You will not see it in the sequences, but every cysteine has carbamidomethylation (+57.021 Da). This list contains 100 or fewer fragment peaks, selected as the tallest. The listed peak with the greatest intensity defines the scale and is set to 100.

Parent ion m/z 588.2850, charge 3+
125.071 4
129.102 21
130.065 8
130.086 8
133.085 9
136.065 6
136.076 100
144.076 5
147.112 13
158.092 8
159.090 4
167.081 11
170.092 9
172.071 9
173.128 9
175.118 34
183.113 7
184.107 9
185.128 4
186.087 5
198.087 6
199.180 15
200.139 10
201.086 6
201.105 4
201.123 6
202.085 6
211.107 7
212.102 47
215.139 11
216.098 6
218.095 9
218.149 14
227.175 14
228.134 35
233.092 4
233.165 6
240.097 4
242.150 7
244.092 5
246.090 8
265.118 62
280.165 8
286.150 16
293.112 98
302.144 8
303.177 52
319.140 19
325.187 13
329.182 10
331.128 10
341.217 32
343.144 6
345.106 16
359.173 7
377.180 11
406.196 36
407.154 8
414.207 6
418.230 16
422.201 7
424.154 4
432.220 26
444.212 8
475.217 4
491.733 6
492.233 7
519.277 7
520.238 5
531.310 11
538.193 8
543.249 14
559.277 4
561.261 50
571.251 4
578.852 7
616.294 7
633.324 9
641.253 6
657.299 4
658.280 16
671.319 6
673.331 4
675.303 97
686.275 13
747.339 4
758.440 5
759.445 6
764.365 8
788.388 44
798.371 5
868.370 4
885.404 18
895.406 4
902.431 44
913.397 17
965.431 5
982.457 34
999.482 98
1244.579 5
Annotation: y1 (175.118); y2 (303.177); y3 (432.220); y4 (561.261); y5 (675.303); y6 (788.388); y7 (902.431); y8 (999.482); b2 (293.112); b3 (406.196); b4 (519.277); b5 (633.324); b6 (764.365); y1-17 (158.092); y2-17 (286.150); y3-18 (414.207); y4-18 (543.249); y5-18 (657.299); y5-17 (658.280); y7-17 (885.404); y8-17 (982.457); y8-17^2 (491.733); b5-17 (616.294); b6-17 (747.339); a2 (265.118); int(PN-28) (184.107); int(IL-28) (199.180); int(LN-28) (200.139); int(PN) (212.102); int(NE-28) (216.098); int(NM-28) (218.095); int(IL) (227.175); int(LN) (228.134); int(NE) (244.092); int(NM) (246.090); int(PNL) (325.187); int(ILN) (341.217); int(NMP) (343.144); int(LNM) (359.173); imm Y (136.076); y8-17^2 isotope (492.233)
Proposed peptides:
1) YEILNMPNLNEEQR (confidence 0.99)
Monoisotopic mass: 1761.8356 Da
Matched intensity: 71%
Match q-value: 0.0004
Protein: Immunoglobulin G-binding protein A (spa, P38507)
Measured neutral mass: 1761.833 Da
Specificity: one end was not made by the enzyme
Residues the ladder does not order: Y1-E2

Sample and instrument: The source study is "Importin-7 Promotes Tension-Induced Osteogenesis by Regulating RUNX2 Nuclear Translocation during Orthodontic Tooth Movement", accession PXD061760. Species: Rattus norvegicus. Enzymatic digestion was performed using trypsin. What were the spectra measured on? Q Exactive. Where isotope peaks gave a fragment's charge, it was converted to its singly charged m/z.